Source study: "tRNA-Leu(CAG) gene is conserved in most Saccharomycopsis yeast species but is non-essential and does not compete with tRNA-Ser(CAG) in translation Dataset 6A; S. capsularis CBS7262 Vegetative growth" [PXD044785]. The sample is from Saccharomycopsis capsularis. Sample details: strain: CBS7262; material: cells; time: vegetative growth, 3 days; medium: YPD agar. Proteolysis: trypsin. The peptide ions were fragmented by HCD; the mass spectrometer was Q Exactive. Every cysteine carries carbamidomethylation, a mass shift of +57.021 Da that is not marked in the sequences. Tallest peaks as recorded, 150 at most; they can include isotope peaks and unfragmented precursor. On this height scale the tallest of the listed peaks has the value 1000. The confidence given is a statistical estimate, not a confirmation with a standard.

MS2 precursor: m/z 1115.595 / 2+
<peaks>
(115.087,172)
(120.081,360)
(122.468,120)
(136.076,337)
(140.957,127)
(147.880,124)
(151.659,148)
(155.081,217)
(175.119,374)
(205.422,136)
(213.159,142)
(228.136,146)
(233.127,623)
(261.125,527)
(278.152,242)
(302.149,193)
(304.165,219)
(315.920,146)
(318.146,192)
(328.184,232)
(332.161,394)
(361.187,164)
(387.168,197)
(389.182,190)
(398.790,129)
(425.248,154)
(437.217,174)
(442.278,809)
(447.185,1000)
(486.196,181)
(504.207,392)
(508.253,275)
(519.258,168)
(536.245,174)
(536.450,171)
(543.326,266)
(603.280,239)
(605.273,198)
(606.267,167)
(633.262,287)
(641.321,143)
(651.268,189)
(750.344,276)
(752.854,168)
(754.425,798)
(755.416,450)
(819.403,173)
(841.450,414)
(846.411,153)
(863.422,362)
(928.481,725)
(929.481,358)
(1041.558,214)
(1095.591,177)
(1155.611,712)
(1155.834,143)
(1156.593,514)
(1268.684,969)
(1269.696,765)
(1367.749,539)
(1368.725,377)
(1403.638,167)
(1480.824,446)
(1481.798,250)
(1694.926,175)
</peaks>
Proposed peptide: no reliable match